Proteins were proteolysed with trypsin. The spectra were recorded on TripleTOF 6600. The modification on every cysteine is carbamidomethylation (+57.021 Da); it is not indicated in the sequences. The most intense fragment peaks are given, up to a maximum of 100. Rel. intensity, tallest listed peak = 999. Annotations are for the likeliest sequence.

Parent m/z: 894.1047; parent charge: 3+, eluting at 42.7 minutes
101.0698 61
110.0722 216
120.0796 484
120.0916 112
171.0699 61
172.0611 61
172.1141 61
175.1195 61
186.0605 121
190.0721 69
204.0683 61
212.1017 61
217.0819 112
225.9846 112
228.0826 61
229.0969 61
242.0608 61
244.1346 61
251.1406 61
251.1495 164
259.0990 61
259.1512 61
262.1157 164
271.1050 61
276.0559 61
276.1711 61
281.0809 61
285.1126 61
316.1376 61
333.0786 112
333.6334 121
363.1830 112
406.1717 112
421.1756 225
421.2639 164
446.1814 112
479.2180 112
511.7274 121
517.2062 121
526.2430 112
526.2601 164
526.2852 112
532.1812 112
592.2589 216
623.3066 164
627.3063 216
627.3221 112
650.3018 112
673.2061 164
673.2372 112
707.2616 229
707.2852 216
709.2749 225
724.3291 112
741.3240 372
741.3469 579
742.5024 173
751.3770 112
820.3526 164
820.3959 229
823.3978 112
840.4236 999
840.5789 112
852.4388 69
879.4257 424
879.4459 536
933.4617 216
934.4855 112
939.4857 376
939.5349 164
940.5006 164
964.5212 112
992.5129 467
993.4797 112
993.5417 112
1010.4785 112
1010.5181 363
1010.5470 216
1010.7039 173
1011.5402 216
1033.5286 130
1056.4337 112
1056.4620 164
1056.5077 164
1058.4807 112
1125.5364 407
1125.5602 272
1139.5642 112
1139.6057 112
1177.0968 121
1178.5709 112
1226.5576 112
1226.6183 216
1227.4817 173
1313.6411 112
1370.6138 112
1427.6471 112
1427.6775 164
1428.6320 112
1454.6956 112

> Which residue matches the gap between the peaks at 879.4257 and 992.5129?
The gap comes to 113.0872. The residue that fits is leucine or isoleucine (L/I), residue mass 113.0841.

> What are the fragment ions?
101.07 imm(Q), 110.07 imm(H), 120.08 imm(F), 175.12 y1, 229.10 NGG internal, 276.17 y2, 421.26 b4, 526.26 y4, 623.31 b6, 627.31 y5, 627.32 b11 2+, 724.33 y6-NH3, 741.35 y6, 751.38 b7, 823.40 y7-NH3, 840.42 y7, 879.43 b8, 939.49 y8, 940.50 y8 isotope, 964.52 a9, 992.51 b9, 993.48 y9-NH3, 1010.52 y9, 1125.56 y10, 1139.56 b10, 1226.62 y11, 1313.64 y12, 1370.61 y13, 1427.68 y14, 1454.70 b14

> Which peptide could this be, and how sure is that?
GLLHSDQQLFNGGSTDAVVNTYSTR, confident